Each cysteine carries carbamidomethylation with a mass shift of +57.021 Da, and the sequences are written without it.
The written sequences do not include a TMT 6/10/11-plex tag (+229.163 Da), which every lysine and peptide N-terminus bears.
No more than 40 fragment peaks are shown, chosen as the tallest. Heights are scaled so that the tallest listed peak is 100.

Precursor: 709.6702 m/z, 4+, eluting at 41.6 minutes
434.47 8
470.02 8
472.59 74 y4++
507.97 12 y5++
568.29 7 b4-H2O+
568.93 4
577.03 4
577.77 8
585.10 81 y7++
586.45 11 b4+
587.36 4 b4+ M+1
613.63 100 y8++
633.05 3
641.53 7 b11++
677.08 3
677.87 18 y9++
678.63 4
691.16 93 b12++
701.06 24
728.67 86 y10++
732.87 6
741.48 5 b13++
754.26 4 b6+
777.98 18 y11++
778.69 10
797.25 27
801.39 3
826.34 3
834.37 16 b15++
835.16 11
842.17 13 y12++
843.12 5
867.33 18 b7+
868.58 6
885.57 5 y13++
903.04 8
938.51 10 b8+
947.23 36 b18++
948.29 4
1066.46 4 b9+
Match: PTSAPAIAQSQVTEGPGAPIKK
Posterior probability: 99%
Lower-ranked matches: -
Modified residues: only the fixed ones
Chemical formula: C118[13C]12H218N29[15N]3O37
Bond coverage: 13 of 21
Observed mass: 2834.652 Da

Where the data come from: Species in the dataset: Homo sapiens and Mus musculus. Sorted reticulocytes lysed in urea, reduced/alkylated, chloroform-methanol precipitated, Trypsin/LysC digested, TMT labeled, pooled, basic pH reversed-phase fractionated (12 fractions), nanoLC on Accucore C18, Orbitrap Lumos/Ascend with FAIMS in SPS-MS3 mode. Conditions of this sample: material: sorted blood reticulocytes; method: TMT multiplexed, SPS-MS3 with FAIMS; fraction: BPRP fraction 10. Enzyme used for proteolysis: trypsin. Frag. method: CID. Fragment masses are of low resolution, good to about 0.5 m/z.